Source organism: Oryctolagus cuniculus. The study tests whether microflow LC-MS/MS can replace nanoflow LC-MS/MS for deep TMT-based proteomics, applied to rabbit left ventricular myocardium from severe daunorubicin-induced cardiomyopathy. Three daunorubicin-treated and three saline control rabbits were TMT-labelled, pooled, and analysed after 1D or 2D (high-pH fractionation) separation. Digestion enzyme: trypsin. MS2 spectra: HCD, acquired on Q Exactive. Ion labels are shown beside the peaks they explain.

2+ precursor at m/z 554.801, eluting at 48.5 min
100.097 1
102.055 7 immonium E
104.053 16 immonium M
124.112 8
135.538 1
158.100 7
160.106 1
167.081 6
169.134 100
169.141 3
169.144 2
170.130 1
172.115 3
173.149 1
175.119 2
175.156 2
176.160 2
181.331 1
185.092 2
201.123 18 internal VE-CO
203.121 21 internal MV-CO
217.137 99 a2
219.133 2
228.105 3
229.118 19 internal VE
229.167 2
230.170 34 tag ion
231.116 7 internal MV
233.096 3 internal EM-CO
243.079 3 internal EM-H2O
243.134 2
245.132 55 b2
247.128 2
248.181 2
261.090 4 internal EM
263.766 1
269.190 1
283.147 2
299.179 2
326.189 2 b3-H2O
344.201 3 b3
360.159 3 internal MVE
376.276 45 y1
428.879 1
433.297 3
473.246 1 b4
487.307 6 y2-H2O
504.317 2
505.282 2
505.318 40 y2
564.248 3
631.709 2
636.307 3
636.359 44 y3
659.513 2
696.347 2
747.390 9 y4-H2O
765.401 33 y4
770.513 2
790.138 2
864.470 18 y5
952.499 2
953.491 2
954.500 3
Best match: LMVEMEK[+229.1629] 98%
PTMs: a TMT 6/10/11-plex tag on K7; Elemental formula: C45[13C]4H86N9[15N]O14S2; Intensity explained: 71%; Backbone bonds with an ion: 5 of 6; Source protein: Creatine kinase M-type (CKM, P00563); Protein positions: 359-365; Taxon: Oryctolagus cuniculus; Neutral mass: 1107.587 Da